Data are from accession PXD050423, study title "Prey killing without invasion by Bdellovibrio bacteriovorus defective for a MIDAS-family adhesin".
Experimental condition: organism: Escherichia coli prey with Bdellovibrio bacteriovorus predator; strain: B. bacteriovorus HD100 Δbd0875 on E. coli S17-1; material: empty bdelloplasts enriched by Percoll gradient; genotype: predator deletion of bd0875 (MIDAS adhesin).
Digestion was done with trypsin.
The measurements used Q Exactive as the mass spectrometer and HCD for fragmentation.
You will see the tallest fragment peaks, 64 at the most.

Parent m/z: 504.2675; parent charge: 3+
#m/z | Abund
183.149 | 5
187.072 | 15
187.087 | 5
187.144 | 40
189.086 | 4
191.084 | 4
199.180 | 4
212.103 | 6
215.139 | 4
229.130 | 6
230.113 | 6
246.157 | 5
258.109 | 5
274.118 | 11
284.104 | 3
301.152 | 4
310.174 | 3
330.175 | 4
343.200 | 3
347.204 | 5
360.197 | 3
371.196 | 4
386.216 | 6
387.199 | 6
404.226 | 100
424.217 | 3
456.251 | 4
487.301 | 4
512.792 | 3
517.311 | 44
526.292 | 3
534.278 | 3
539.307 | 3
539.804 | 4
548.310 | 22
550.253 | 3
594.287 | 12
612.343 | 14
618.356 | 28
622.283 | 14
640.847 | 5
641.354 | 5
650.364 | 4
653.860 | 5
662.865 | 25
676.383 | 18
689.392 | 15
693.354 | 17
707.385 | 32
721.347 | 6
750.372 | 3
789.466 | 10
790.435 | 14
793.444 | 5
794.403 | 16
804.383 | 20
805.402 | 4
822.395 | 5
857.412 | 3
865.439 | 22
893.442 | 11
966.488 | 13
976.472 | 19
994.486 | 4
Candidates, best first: unknown